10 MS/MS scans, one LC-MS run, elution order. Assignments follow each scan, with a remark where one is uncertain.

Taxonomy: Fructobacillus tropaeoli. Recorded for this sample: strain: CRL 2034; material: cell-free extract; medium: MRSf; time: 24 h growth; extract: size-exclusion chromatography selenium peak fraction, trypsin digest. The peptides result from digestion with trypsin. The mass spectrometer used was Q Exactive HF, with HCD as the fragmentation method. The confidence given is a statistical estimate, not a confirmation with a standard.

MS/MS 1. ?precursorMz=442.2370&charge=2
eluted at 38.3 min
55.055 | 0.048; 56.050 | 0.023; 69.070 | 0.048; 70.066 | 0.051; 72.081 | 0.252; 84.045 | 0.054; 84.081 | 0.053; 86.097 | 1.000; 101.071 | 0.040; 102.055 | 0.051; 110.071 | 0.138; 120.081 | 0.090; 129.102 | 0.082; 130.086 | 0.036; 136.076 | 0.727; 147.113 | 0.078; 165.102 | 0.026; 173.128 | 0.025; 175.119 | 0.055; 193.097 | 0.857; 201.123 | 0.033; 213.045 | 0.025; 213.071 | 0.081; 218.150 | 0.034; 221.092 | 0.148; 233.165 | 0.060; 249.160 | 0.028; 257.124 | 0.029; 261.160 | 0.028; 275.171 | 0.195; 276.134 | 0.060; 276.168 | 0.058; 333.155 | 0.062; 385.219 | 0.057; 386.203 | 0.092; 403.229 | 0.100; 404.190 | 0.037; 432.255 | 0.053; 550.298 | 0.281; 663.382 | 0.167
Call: GYIFQGAK
Assignment confidence: 99%
Mass error: -0.6 ppm; Cleavages seen: 6 of 7; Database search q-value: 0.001; Protein: Isoleucine--tRNA ligase (ileS, A0A3F3H804)
Peak identities:
55.055 | 0.048 (n/a); 56.050 | 0.023 (n/a); 69.070 | 0.048 (n/a); 70.066 | 0.051 (n/a); 72.081 | 0.252 (n/a); 84.045 | 0.054 (immonium Q-NH3); 84.081 | 0.053 (immonium K-NH3); 86.097 | 1.000 (immonium L/I); 101.071 | 0.040 (immonium Q); 102.055 | 0.051 (n/a); 110.071 | 0.138 (n/a); 120.081 | 0.090 (immonium F); 129.102 | 0.082 (y1-H2O); 130.086 | 0.036 (y1-NH3); 136.076 | 0.727 (immonium Y); 147.113 | 0.078 (y1); 165.102 | 0.026 (n/a); 173.128 | 0.025 (n/a); 175.119 | 0.055 (n/a); 193.097 | 0.857 (a2); 201.123 | 0.033 (y2-NH3); 213.045 | 0.025 (n/a); 213.071 | 0.081 (n/a); 218.150 | 0.034 (y2); 221.092 | 0.148 (b2); 233.165 | 0.060 (int(IF-CO)); 249.160 | 0.028 (n/a); 257.124 | 0.029 (int(QGA)); 261.160 | 0.028 (int(IF)); 275.171 | 0.195 (y3); 276.134 | 0.060 (int(FQ)); 276.168 | 0.058 (n/a); 333.155 | 0.062 (int(FQG)); 385.219 | 0.057 (y4-H2O); 386.203 | 0.092 (y4-NH3); 403.229 | 0.100 (y4); 404.190 | 0.037 (int(FQGA)); 432.255 | 0.053 (n/a); 550.298 | 0.281 (y5); 663.382 | 0.167 (y6)

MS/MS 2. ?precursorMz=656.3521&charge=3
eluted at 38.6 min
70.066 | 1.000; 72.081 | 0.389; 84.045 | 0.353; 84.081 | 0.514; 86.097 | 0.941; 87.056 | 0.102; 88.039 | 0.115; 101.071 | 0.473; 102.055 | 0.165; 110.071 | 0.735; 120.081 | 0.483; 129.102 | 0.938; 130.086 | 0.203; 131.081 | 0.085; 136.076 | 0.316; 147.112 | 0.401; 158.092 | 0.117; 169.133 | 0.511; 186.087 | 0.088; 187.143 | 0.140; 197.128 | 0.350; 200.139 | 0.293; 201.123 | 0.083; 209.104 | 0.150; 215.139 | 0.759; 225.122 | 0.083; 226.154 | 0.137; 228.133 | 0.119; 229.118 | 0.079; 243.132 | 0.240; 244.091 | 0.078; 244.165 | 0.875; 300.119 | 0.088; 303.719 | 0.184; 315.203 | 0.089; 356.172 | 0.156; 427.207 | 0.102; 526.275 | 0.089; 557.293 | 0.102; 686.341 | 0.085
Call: ELFGHSVKPVSVENQAPK as its M+1 isotope
Assignment confidence: 85%
Cleavages seen: 6 of 17; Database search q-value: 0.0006
Peak identities:
70.066 | 1.000 (immonium P); 72.081 | 0.389 (immonium V); 84.045 | 0.353 (immonium E-H2O); 84.081 | 0.514 (immonium K-NH3); 86.097 | 0.941 (immonium L/I); 87.056 | 0.102 (immonium N); 88.039 | 0.115 (n/a); 101.071 | 0.473 (immonium Q); 102.055 | 0.165 (a1); 110.071 | 0.735 (immonium H); 120.081 | 0.483 (immonium F); 129.102 | 0.938 (y1-H2O); 130.086 | 0.203 (y1-NH3); 131.081 | 0.085 (n/a); 136.076 | 0.316 (n/a); 147.112 | 0.401 (y1); 158.092 | 0.117 (n/a); 169.133 | 0.511 (int(PV-CO)); 186.087 | 0.088 (n/a); 187.143 | 0.140 (n/a); 197.128 | 0.350 (int(PV)); 200.139 | 0.293 (n/a); 201.123 | 0.083 (int(VE-CO)); 209.104 | 0.150 (n/a); 215.139 | 0.759 (a2); 225.122 | 0.083 (b2-H2O); 226.154 | 0.137 (y2-H2O); 228.133 | 0.119 (n/a); 229.118 | 0.079 (int(VE)); 243.132 | 0.240 (b2); 244.091 | 0.078 (int(EN)); 244.165 | 0.875 (y2); 300.119 | 0.088 (n/a); 303.719 | 0.184 (n/a); 315.203 | 0.089 (y3); 356.172 | 0.156 (n/a); 427.207 | 0.102 (n/a); 526.275 | 0.089 (y10-NH3++); 557.293 | 0.102 (y5); 686.341 | 0.085 (y6)

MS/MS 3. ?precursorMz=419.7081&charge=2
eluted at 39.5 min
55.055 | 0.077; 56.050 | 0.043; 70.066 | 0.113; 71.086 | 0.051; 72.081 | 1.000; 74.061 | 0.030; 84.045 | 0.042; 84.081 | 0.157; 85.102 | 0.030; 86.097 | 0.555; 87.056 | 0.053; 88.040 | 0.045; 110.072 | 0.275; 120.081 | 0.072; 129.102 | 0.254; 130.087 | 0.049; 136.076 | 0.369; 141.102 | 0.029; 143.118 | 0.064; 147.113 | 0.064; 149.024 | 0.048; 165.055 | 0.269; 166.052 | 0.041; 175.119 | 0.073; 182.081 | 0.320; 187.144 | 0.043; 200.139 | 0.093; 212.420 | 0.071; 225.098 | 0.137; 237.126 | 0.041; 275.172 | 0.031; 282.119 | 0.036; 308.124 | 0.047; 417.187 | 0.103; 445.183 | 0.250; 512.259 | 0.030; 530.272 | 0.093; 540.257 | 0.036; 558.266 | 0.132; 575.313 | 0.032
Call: HSGYIVY
Assignment confidence: 95%
Mass error: -0.5 ppm; Cleavages seen: 5 of 6; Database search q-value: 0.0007; Protein: Probable cell division protein WhiA (whiA, A0A3F3H0A6)
Peak identities:
55.055 | 0.077 (n/a); 56.050 | 0.043 (n/a); 70.066 | 0.113 (n/a); 71.086 | 0.051 (n/a); 72.081 | 1.000 (immonium V); 74.061 | 0.030 (n/a); 84.045 | 0.042 (n/a); 84.081 | 0.157 (n/a); 85.102 | 0.030 (n/a); 86.097 | 0.555 (immonium L/I); 87.056 | 0.053 (n/a); 88.040 | 0.045 (n/a); 110.072 | 0.275 (immonium H); 120.081 | 0.072 (n/a); 129.102 | 0.254 (n/a); 130.087 | 0.049 (n/a); 136.076 | 0.369 (immonium Y); 141.102 | 0.029 (n/a); 143.118 | 0.064 (n/a); 147.113 | 0.064 (n/a); 149.024 | 0.048 (n/a); 165.055 | 0.269 (n/a); 166.052 | 0.041 (n/a); 175.119 | 0.073 (n/a); 182.081 | 0.320 (y1); 187.144 | 0.043 (n/a); 200.139 | 0.093 (n/a); 212.420 | 0.071 (n/a); 225.098 | 0.137 (b2); 237.126 | 0.041 (n/a); 275.172 | 0.031 (n/a); 282.119 | 0.036 (b3); 308.124 | 0.047 (int(SGY)); 417.187 | 0.103 (a4); 445.183 | 0.250 (b4); 512.259 | 0.030 (n/a); 530.272 | 0.093 (a5); 540.257 | 0.036 (b5-H2O); 558.266 | 0.132 (b5); 575.313 | 0.032 (n/a)

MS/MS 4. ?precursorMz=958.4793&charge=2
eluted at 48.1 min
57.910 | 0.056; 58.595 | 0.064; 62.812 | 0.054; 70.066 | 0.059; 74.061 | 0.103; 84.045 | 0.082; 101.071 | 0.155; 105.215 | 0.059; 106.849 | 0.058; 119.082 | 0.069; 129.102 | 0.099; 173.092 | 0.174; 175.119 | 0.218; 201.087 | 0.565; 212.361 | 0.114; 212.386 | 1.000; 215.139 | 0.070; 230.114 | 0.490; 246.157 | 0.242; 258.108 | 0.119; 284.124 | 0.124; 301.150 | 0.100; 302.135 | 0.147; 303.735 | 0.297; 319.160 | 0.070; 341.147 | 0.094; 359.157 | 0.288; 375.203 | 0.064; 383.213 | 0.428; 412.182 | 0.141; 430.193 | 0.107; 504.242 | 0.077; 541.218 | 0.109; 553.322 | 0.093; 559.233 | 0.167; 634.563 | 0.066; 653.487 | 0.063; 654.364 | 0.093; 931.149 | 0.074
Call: AETQEFNIISETGIHAR
Assignment confidence: 99%
Mass error: +0.3 ppm; Cleavages seen: 9 of 16; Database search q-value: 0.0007; Protein: Phosphocarrier protein HPr (FTRO_0040660, A0A3F3H1B3)
Peak identities:
57.910 | 0.056 (n/a); 58.595 | 0.064 (n/a); 62.812 | 0.054 (n/a); 70.066 | 0.059 (n/a); 74.061 | 0.103 (immonium T); 84.045 | 0.082 (immonium E-H2O); 101.071 | 0.155 (immonium Q); 105.215 | 0.059 (n/a); 106.849 | 0.058 (n/a); 119.082 | 0.069 (n/a); 129.102 | 0.099 (n/a); 173.092 | 0.174 (a2); 175.119 | 0.218 (y1); 201.087 | 0.565 (b2); 212.361 | 0.114 (n/a); 212.386 | 1.000 (n/a); 215.139 | 0.070 (n/a); 230.114 | 0.490 (int(TQ)); 246.157 | 0.242 (y2); 258.108 | 0.119 (int(QE)); 284.124 | 0.124 (b3-H2O); 301.150 | 0.100 (n/a); 302.135 | 0.147 (b3); 303.735 | 0.297 (n/a); 319.160 | 0.070 (n/a); 341.147 | 0.094 (int(ETQ-H2O)); 359.157 | 0.288 (int(ETQ)); 375.203 | 0.064 (int(FNI)); 383.213 | 0.428 (y3); 412.182 | 0.141 (b4-H2O); 430.193 | 0.107 (b4); 504.242 | 0.077 (int(EFNI)); 541.218 | 0.109 (b5-H2O); 553.322 | 0.093 (y5); 559.233 | 0.167 (b5); 634.563 | 0.066 (n/a); 653.487 | 0.063 (n/a); 654.364 | 0.093 (y6); 931.149 | 0.074 (n/a)

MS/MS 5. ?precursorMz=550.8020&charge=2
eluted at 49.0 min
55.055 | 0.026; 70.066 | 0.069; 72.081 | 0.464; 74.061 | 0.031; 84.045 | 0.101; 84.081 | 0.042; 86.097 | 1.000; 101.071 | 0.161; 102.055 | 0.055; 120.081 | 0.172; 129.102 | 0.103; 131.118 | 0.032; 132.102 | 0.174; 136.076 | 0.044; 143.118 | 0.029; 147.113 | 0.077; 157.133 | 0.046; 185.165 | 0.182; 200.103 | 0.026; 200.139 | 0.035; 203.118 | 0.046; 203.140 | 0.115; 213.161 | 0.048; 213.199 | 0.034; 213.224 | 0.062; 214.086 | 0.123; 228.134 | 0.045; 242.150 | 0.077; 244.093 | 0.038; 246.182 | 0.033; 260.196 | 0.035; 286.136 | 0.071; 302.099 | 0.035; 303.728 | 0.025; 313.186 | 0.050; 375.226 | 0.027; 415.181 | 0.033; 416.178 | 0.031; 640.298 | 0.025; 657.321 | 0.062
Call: IQTANEIQAL
Assignment confidence: 70%
Peak identities:
55.055 | 0.026 (n/a); 70.066 | 0.069 (n/a); 72.081 | 0.464 (n/a); 74.061 | 0.031 (immonium T); 84.045 | 0.101 (immonium E-H2O); 84.081 | 0.042 (n/a); 86.097 | 1.000 (immonium L/I); 101.071 | 0.161 (immonium Q); 102.055 | 0.055 (immonium E); 120.081 | 0.172 (n/a); 129.102 | 0.103 (n/a); 131.118 | 0.032 (n/a); 132.102 | 0.174 (y1); 136.076 | 0.044 (n/a); 143.118 | 0.029 (n/a); 147.113 | 0.077 (n/a); 157.133 | 0.046 (n/a); 185.165 | 0.182 (n/a); 200.103 | 0.026 (n/a); 200.139 | 0.035 (n/a); 203.118 | 0.046 (n/a); 203.140 | 0.115 (y2); 213.161 | 0.048 (n/a); 213.199 | 0.034 (n/a); 213.224 | 0.062 (n/a); 214.086 | 0.123 (n/a); 228.134 | 0.045 (n/a); 242.150 | 0.077 (b2); 244.093 | 0.038 (n/a); 246.182 | 0.033 (n/a); 260.196 | 0.035 (n/a); 286.136 | 0.071 (n/a); 302.099 | 0.035 (n/a); 303.728 | 0.025 (n/a); 313.186 | 0.050 (y3-H2O); 375.226 | 0.027 (n/a); 415.181 | 0.033 (n/a); 416.178 | 0.031 (int(TANE)); 640.298 | 0.025 (b6-NH3); 657.321 | 0.062 (b6)

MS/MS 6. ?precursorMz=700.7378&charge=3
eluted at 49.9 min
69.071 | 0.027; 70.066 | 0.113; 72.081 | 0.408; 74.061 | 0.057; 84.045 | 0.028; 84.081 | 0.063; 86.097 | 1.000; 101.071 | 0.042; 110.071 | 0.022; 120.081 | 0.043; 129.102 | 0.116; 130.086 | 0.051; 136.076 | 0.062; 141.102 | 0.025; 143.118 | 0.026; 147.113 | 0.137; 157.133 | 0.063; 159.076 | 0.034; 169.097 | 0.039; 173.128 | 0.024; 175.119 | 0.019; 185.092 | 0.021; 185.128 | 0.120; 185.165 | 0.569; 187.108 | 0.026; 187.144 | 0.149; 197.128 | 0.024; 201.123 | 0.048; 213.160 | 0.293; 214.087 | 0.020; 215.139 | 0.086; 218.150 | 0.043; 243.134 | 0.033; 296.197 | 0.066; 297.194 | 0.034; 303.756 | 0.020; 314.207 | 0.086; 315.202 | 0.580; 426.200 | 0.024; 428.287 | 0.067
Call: IVTLTGTENTDKVSVIIPAK as its M+1 isotope
Assignment confidence: 85%
Cleavages seen: 6 of 19; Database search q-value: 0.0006; Protein: Beta sliding clamp (dnaN, A0A3F3HG34)
Peak identities:
69.071 | 0.027 (n/a); 70.066 | 0.113 (immonium P); 72.081 | 0.408 (immonium V); 74.061 | 0.057 (y1++); 84.045 | 0.028 (immonium E-H2O); 84.081 | 0.063 (immonium K-NH3); 86.097 | 1.000 (immonium L/I); 101.071 | 0.042 (n/a); 110.071 | 0.022 (n/a); 120.081 | 0.043 (n/a); 129.102 | 0.116 (y1-H2O); 130.086 | 0.051 (y1-NH3); 136.076 | 0.062 (n/a); 141.102 | 0.025 (int(PA-CO)); 143.118 | 0.026 (n/a); 147.113 | 0.137 (y1); 157.133 | 0.063 (n/a); 159.076 | 0.034 (int(TG)); 169.097 | 0.039 (int(PA)); 173.128 | 0.024 (n/a); 175.119 | 0.019 (n/a); 185.092 | 0.021 (n/a); 185.128 | 0.120 (n/a); 185.165 | 0.569 (a2); 187.108 | 0.026 (int(VS)); 187.144 | 0.149 (int(TL-CO)); 197.128 | 0.024 (int(TL-H2O)); 201.123 | 0.048 (y2-NH3); 213.160 | 0.293 (b2); 214.087 | 0.020 (n/a); 215.139 | 0.086 (int(TL)); 218.150 | 0.043 (y2); 243.134 | 0.033 (n/a); 296.197 | 0.066 (b3-H2O); 297.194 | 0.034 (y3-H2O); 303.756 | 0.020 (n/a); 314.207 | 0.086 (b3); 315.202 | 0.580 (y3); 426.200 | 0.024 (n/a); 428.287 | 0.067 (y4)

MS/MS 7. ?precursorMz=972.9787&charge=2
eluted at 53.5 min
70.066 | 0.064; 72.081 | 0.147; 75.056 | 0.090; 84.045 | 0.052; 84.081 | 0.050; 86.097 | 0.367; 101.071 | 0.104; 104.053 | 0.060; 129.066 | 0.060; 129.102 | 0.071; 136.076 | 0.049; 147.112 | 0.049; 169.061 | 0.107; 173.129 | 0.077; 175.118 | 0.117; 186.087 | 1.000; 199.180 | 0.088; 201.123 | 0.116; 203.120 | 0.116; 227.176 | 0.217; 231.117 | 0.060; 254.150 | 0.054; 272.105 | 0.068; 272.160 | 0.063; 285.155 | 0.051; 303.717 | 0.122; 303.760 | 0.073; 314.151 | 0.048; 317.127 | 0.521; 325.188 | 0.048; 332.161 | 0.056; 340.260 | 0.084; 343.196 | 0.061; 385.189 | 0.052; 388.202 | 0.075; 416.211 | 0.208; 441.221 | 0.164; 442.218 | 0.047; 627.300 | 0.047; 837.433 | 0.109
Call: GQMVTAYENIPLWHER as its M+1 isotope
Assignment confidence: 60%
Peak identities:
70.066 | 0.064 (immonium P); 72.081 | 0.147 (immonium V); 75.056 | 0.090 (n/a); 84.045 | 0.052 (immonium E-H2O); 84.081 | 0.050 (n/a); 86.097 | 0.367 (immonium L/I); 101.071 | 0.104 (immonium Q); 104.053 | 0.060 (immonium M); 129.066 | 0.060 (n/a); 129.102 | 0.071 (n/a); 136.076 | 0.049 (immonium Y); 147.112 | 0.049 (n/a); 169.061 | 0.107 (b2-NH3); 173.129 | 0.077 (int(VT-CO)); 175.118 | 0.117 (y1); 186.087 | 1.000 (b2); 199.180 | 0.088 (n/a); 201.123 | 0.116 (int(VT)); 203.120 | 0.116 (int(MV-CO)); 227.176 | 0.217 (n/a); 231.117 | 0.060 (int(MV)); 254.150 | 0.054 (int(VTA-H2O)); 272.105 | 0.068 (n/a); 272.160 | 0.063 (int(VTA)); 285.155 | 0.051 (n/a); 303.717 | 0.122 (n/a); 303.760 | 0.073 (n/a); 314.151 | 0.048 (int(MVT-H2O)); 317.127 | 0.521 (b3); 325.188 | 0.048 (int(NIP)); 332.161 | 0.056 (int(MVT)); 340.260 | 0.084 (n/a); 343.196 | 0.061 (n/a); 385.189 | 0.052 (n/a); 388.202 | 0.075 (n/a); 416.211 | 0.208 (n/a); 441.221 | 0.164 (y3); 442.218 | 0.047 (n/a); 627.300 | 0.047 (y4); 837.433 | 0.109 (y6)

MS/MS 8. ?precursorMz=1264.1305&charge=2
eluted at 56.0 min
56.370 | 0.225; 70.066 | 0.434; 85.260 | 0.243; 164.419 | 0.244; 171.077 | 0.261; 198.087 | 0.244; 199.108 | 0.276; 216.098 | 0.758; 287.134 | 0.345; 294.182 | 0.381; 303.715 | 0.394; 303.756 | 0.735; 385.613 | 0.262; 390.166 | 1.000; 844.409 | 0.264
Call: NTAPEYVLSANYGFGGHNAAVVFK as its M+1 isotope
Assignment confidence: 60%
Peak identities:
56.370 | 0.225 (n/a); 70.066 | 0.434 (immonium P); 85.260 | 0.243 (n/a); 164.419 | 0.244 (n/a); 171.077 | 0.261 (n/a); 198.087 | 0.244 (b2-H2O); 199.108 | 0.276 (n/a); 216.098 | 0.758 (b2); 287.134 | 0.345 (b3); 294.182 | 0.381 (y2); 303.715 | 0.394 (n/a); 303.756 | 0.735 (n/a); 385.613 | 0.262 (n/a); 390.166 | 1.000 (int(PEY)); 844.409 | 0.264 (n/a)

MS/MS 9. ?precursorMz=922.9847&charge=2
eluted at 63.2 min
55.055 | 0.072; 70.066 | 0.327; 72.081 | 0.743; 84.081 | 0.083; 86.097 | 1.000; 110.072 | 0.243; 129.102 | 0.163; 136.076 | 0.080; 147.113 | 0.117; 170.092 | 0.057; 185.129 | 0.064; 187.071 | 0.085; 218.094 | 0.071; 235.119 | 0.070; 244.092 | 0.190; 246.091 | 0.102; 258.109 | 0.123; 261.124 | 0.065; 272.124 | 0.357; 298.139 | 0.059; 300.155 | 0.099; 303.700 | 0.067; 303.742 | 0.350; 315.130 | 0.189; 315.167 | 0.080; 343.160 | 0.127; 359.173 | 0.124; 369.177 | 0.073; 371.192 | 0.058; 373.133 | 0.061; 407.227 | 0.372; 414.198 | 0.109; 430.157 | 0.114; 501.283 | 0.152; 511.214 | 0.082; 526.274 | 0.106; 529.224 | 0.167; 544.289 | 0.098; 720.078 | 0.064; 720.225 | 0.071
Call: VGDAADIALVDFIHPYK as its M+1 isotope
Assignment confidence: 90%
Cleavages seen: 7 of 16; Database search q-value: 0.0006; Protein: Dihydroorotase (pyrC, A0A3F3H9V9)
Peak identities:
55.055 | 0.072 (n/a); 70.066 | 0.327 (immonium P); 72.081 | 0.743 (immonium V); 84.081 | 0.083 (immonium K-NH3); 86.097 | 1.000 (immonium L/I); 110.072 | 0.243 (immonium H); 129.102 | 0.163 (a2); 136.076 | 0.080 (immonium Y); 147.113 | 0.117 (y1); 170.092 | 0.057 (n/a); 185.129 | 0.064 (int(IA)); 187.071 | 0.085 (int(DA)); 218.094 | 0.071 (n/a); 235.119 | 0.070 (int(HP)); 244.092 | 0.190 (int(GDA)); 246.091 | 0.102 (n/a); 258.109 | 0.123 (int(DAA)); 261.124 | 0.065 (int(PY)); 272.124 | 0.357 (b3); 298.139 | 0.059 (n/a); 300.155 | 0.099 (int(ADI)); 303.700 | 0.067 (n/a); 303.742 | 0.350 (n/a); 315.130 | 0.189 (int(GDAA)); 315.167 | 0.080 (a4); 343.160 | 0.127 (b4); 359.173 | 0.124 (n/a); 369.177 | 0.073 (n/a); 371.192 | 0.058 (int(AADI)); 373.133 | 0.061 (int(DAAD)); 407.227 | 0.372 (y3); 414.198 | 0.109 (b5); 430.157 | 0.114 (n/a); 501.283 | 0.152 (n/a); 511.214 | 0.082 (b6-H2O); 526.274 | 0.106 (y4-H2O); 529.224 | 0.167 (b6); 544.289 | 0.098 (y4); 720.078 | 0.064 (n/a); 720.225 | 0.071 (n/a)

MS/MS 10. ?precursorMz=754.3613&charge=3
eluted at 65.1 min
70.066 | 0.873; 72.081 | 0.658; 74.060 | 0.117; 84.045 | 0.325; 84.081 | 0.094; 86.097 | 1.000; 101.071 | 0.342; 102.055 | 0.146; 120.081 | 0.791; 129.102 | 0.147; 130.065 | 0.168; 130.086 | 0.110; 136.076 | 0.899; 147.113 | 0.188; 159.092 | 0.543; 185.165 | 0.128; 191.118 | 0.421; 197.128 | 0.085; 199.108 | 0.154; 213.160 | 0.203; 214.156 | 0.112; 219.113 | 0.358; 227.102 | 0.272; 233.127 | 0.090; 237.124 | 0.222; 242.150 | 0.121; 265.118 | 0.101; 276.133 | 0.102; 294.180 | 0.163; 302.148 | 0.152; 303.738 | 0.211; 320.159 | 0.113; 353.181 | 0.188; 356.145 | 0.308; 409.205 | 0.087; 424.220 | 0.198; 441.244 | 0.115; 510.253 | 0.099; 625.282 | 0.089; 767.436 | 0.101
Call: QIQAFQPEEYWTLDSEFK as its M+2 isotope
Assignment confidence: 85%
Cleavages seen: 6 of 17; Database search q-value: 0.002; Protein: DNA topoisomerase 1 (topA, A0ABM9MSQ1)
Peak identities:
70.066 | 0.873 (immonium P); 72.081 | 0.658 (n/a); 74.060 | 0.117 (y1++); 84.045 | 0.325 (immonium E-H2O); 84.081 | 0.094 (immonium K-NH3); 86.097 | 1.000 (immonium L/I); 101.071 | 0.342 (a1); 102.055 | 0.146 (immonium E); 120.081 | 0.791 (immonium F); 129.102 | 0.147 (y1-H2O); 130.065 | 0.168 (n/a); 130.086 | 0.110 (y1-NH3); 136.076 | 0.899 (immonium Y); 147.113 | 0.188 (y1); 159.092 | 0.543 (immonium W); 185.165 | 0.128 (n/a); 191.118 | 0.421 (int(AF-CO)); 197.128 | 0.085 (n/a); 199.108 | 0.154 (int(PE-CO)); 213.160 | 0.203 (n/a); 214.156 | 0.112 (a2); 219.113 | 0.358 (int(AF)); 227.102 | 0.272 (int(PE)); 233.127 | 0.090 (n/a); 237.124 | 0.222 (n/a); 242.150 | 0.121 (b2); 265.118 | 0.101 (n/a); 276.133 | 0.102 (int(FQ)); 294.180 | 0.163 (y2); 302.148 | 0.152 (n/a); 303.738 | 0.211 (n/a); 320.159 | 0.113 (n/a); 353.181 | 0.188 (b3-NH3); 356.145 | 0.308 (int(PEE)); 409.205 | 0.087 (n/a); 424.220 | 0.198 (b4-NH3); 441.244 | 0.115 (b4); 510.253 | 0.099 (y4); 625.282 | 0.089 (y5); 767.436 | 0.101 (n/a)